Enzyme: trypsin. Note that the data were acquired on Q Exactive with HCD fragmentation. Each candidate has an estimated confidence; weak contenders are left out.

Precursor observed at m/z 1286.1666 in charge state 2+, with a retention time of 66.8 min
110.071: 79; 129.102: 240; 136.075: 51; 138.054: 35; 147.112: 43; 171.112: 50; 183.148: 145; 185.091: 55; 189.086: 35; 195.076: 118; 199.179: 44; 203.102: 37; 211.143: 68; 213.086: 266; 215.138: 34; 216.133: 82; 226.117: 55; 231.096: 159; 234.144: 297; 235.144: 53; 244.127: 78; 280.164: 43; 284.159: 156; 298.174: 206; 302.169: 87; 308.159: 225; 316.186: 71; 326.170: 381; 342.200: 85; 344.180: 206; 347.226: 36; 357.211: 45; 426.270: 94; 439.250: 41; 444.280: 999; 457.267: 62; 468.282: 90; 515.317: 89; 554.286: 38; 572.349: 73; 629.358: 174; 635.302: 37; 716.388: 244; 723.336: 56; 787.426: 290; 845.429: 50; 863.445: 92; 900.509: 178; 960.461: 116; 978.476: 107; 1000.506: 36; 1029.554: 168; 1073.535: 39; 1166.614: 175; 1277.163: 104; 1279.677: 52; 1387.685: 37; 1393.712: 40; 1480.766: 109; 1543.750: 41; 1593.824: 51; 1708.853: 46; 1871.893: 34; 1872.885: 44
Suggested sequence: [Acetyl]-STLIDKYDLSNLHEIASGGAPLSK
Conf.: fairly high
Elemental formula: C113H183N29O39; Calculated monoisotopic mass: 2570.3228 Da; Precursor error: -1.6 ppm; Intensity explained: 80%; Order taken from the database: S1-T2, D5-Y7, S10-L12
Identified fragments:
y(1)+	147.112
y(2)+	234.144
y(3)+	347.226
y(4)+	444.280
y(5)+	515.317
y(7)+	629.358
y(8)+	716.388
y(9)+	787.426
y(10)+	900.509
y(11)+	1029.554
y(12)+	1166.614
y(15)+	1480.766
b(2)+	231.096
b(3)+	344.180
b(4)+	457.267
b(7)+	863.445
b(8)+	978.476
b(18)++	1000.506
y(1)-H2O+	129.102
y(2)-H2O+	216.133
y(4)-H2O+	426.270
b(2)-H2O+	213.086
b(3)-H2O+	326.170
b(4)-H2O+	439.250
b(5)-H2O+	554.286
b(7)-H2O+	845.429
b(8)-H2O+	960.461
b(9)-H2O+	1073.535
a(2)+	203.102
a(3)+	316.186
prec-H2O++	1277.163
internal PL-CO	183.148
internal PL	211.143
internal TL	215.138
internal GAP	226.117
internal DK	244.127
internal PLS-H2O	280.164
internal PLS	298.174
internal LID	342.200
internal IDK	357.211
immonium H	110.071
immonium Y	136.075